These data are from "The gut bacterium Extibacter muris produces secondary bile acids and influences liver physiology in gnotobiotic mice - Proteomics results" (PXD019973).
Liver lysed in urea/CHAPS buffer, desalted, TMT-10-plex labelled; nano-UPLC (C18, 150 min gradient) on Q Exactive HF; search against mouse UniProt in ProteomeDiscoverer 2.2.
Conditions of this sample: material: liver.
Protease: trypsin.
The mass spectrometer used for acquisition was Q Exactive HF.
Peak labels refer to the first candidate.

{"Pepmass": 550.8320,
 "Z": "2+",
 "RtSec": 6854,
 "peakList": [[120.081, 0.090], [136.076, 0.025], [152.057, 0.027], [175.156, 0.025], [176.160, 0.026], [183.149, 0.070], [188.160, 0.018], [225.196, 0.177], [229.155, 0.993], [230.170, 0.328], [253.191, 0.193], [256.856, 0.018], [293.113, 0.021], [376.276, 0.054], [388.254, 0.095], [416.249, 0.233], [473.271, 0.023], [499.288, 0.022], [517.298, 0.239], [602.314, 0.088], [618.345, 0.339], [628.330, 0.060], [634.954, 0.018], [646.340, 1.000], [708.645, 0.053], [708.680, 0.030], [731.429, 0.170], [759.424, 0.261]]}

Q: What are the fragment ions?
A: 229.16 (y2) | 416.25 (b1) | 517.30 (b2) | 646.34 (b3) | 759.42 (b4) | 499.29 (b2-H2O) | 628.33 (b3-H2O) | 388.25 (a1) | 618.35 (a3) | 731.43 (a4) | 230.17 (cleaved tag)

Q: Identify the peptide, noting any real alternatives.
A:
1. [TMT6plex]-WTELLPL [strong]

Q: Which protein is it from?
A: Ribonuclease inhibitor (Rnh1, Q91VI7), residues 15 to 21.

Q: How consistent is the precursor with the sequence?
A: Expected m/z 550.8313; deviation +1.3 ppm.

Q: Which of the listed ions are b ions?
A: b1, b2, b3 and b4.